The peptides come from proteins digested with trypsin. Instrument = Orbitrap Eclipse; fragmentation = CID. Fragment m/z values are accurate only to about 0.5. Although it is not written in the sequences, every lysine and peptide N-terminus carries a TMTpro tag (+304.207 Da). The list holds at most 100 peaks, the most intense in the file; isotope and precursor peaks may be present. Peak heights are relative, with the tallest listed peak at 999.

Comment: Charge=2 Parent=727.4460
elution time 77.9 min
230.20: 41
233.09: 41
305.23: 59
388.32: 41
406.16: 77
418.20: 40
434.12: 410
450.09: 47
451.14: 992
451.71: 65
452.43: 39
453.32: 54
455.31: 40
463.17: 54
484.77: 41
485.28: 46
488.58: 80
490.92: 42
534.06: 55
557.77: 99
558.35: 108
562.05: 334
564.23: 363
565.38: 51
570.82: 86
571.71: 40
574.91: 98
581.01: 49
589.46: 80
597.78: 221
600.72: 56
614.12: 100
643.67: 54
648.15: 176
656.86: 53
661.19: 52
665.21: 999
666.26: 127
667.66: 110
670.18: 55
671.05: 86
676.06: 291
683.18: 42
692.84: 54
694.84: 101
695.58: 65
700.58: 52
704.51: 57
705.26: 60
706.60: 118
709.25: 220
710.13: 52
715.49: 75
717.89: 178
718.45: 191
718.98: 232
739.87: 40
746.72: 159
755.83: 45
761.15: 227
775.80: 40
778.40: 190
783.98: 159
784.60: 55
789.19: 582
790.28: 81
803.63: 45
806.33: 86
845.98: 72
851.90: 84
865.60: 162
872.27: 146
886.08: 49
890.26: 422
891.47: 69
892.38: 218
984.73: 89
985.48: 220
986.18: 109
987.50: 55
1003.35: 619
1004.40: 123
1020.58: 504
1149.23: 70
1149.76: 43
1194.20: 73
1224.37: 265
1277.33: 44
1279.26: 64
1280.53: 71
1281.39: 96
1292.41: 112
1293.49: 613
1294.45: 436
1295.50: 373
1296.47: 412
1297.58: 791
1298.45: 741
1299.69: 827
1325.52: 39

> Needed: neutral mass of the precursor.
M = (m/z − 1.00728) × 2 = 1452.877 Da.

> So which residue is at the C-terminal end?
Lysine [K].

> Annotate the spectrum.
451.14 [y1+]; 564.23 [y2+]; 665.21 [y3+]; 778.40 [y4+]; 892.38 [y5+]; 1020.58 [y6+]; 434.12 [b1+]; 562.05 [b2+]; 676.06 [b3+]; 789.19 [b4+]; 890.26 [b5+]; 1003.35 [b6+]; 872.27 [b5-H2O+]; 406.16 [a1+]; 534.06 [a2+]; 648.15 [a3+]; 718.45 [precursor-H2O++]; 565.38 [y2+ M+1]; 666.26 [y3+ M+1]; 790.28 [b4+ M+1]; 1004.40 [b6+ M+1]

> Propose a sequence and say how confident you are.
EQNITIK, 99%

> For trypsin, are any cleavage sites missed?
Zero missed sites.

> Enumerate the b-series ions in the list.
b1, b2, b3, b4, b5 and b6.

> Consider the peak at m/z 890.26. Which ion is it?
The ion at m/z 890.26 is b5+, corresponding to the first 5 residues (EQNIT), charge 1+.

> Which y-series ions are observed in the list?
y1, y2, y3, y4, y5 and y6.